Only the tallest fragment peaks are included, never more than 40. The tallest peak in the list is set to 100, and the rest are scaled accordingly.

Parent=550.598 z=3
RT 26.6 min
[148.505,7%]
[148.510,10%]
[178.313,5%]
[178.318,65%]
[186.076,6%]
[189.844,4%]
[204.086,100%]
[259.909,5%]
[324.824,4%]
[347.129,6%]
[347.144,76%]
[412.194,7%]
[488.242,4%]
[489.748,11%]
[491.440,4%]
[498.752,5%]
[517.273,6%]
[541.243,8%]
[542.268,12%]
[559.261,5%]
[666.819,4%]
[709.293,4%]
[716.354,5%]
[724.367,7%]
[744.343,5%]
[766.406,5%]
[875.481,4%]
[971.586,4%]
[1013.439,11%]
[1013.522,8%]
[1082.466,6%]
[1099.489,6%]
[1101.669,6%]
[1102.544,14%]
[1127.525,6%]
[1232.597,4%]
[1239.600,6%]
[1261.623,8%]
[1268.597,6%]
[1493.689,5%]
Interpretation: HAGEFNAGPDIAASHR
ID confidence: 0.90
Calculated monoisotopic mass: 1648.7706 Da | Matched intensity: 11% | Backbone bonds with an ion: 6 of 15 | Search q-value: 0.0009 | Observed mass: 1648.772 Da
Fragment matches:
- 412.194: c4
- 489.748: z10²⁺
- 559.261: c5
- 744.343: c7
- 1013.439: c10
- 1239.600: z12
- 1268.597: c13

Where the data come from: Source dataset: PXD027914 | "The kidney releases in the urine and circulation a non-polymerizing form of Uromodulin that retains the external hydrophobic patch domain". Sample conditions: organism: Homo sapiens; method: Orbitrap Fusion Lumos, trypsin digest, EThcD. The proteins were cleaved with trypsin. Fragmentation: EThcD.